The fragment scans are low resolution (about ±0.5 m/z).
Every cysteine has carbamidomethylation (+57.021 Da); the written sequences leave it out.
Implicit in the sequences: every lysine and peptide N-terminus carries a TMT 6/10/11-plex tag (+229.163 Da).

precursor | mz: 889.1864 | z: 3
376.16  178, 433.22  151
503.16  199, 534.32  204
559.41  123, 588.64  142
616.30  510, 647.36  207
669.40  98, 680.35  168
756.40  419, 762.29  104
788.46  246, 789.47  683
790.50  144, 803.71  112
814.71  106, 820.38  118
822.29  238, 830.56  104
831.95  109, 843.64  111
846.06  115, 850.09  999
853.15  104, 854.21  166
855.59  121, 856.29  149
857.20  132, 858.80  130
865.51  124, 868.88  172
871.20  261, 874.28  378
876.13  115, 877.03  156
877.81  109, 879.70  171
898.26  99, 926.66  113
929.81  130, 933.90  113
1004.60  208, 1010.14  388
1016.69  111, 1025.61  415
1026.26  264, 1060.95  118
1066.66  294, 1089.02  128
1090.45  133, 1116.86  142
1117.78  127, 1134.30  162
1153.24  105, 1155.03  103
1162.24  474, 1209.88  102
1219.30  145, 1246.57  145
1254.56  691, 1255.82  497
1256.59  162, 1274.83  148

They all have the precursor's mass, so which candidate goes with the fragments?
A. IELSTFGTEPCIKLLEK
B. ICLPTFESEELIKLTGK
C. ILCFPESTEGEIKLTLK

Result: B, ICLPTFESEELIKLTGK.

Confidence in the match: 0.99
Annotation:
mz,ion
376.16,y1
433.22,y2
534.32,y3
647.36,y4
1004.60,y5
559.41,y6^2+
680.35,y8^2+
788.46,y10^2+
853.15,y11^2+
926.66,y12^2+
1025.61,y14^2+
1162.24,y16^2+
503.16,b2
616.30,b3
1090.45,b7
1010.14,b13^2+
1066.66,b14^2+